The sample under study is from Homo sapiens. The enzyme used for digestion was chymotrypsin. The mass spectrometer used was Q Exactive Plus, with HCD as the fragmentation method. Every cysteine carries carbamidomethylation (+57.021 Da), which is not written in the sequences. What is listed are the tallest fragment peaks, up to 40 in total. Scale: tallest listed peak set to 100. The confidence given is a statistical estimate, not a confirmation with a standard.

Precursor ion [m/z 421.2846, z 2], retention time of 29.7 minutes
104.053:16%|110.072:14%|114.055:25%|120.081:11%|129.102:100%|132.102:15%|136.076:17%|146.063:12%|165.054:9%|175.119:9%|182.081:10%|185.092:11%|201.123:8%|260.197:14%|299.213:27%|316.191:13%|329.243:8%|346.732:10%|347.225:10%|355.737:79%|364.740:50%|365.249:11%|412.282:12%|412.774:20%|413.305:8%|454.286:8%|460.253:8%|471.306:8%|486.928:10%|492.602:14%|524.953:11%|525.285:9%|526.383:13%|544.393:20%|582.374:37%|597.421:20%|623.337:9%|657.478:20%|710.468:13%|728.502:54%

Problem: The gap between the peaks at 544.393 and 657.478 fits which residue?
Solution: Spacing 113.085 -> leucine or isoleucine (L/I), residue mass 113.084.

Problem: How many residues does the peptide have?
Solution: It has 7 residues.

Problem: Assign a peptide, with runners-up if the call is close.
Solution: (ac)-AAIRKKL
Estimated confidence: 95%

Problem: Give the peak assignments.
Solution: b(1)+ at 114.055 | y(1)+ at 132.102 | b(2)+ at 185.092 | y(2)+ at 260.197 | y(5)++ at 329.243 | b(6)-H2O++ at 346.732 | b(6)-NH3++ at 347.225 | b(6)++ at 355.737 | precursor-H2O++ at 412.282 | precursor-NH3++ at 412.774 | y(4)-H2O+ at 526.383 | y(4)+ at 544.393 | b(5)+ at 582.374 | y(5)+ at 657.478 | b(6)+ at 710.468

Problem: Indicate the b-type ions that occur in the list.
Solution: b1, b2, b5 and b6.

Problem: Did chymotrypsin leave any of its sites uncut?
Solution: The peptide contains none.